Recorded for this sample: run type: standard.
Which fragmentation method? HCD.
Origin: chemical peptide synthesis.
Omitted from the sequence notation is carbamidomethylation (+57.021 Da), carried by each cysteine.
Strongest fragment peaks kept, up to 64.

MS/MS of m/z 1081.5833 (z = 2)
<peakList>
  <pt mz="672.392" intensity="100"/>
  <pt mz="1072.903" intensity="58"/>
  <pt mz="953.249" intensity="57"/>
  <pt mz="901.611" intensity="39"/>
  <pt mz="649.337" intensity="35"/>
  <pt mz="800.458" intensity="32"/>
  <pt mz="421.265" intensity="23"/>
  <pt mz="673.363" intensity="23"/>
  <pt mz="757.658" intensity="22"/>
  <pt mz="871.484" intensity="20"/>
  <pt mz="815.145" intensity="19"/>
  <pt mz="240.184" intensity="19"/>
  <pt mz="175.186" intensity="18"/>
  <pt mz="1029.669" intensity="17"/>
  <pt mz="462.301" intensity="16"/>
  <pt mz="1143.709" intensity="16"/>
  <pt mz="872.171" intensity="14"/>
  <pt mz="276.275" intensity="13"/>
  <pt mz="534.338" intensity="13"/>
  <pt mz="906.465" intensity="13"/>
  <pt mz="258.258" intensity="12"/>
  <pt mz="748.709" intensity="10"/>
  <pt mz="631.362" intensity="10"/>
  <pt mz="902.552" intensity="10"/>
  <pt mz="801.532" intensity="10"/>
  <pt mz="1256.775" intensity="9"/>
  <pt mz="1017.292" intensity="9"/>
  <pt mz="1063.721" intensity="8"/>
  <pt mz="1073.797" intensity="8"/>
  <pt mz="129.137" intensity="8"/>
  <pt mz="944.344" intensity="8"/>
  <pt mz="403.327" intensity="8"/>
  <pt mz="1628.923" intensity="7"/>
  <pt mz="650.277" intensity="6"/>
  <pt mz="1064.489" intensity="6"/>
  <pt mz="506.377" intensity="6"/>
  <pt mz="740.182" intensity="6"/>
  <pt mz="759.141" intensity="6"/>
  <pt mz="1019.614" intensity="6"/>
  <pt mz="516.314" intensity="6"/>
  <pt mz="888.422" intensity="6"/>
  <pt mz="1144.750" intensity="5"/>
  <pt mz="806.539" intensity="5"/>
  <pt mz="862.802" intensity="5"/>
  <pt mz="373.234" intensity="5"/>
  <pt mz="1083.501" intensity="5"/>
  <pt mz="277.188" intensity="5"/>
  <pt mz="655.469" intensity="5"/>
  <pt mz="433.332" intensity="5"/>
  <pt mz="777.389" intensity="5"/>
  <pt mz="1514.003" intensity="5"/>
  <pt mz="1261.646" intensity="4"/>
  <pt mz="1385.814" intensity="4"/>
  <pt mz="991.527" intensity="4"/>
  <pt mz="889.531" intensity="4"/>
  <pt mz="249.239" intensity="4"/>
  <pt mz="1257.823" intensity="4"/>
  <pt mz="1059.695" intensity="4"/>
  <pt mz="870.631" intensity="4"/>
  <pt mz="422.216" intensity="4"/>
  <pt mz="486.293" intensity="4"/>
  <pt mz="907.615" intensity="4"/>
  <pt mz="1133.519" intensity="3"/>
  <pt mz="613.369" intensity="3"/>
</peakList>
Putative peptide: EKYIDQELNKTKPIWTR 90%
PTMs: none
Formula: C98H156N26O29
Intensity explained: 23%
Cleavages seen: 7 of 16
Measured neutral mass: 2161.152 Da
Residues the ladder does not order: E1-Y3, L8-K10, T11-K12, P13-R17
Assigned peaks: 649.337 b5; 672.392 y5; 777.389 b6; 871.484 y14^2; 888.422 b7-H2O; 1256.775 y10; 1261.646 b10; 1385.814 y11; 1628.923 y13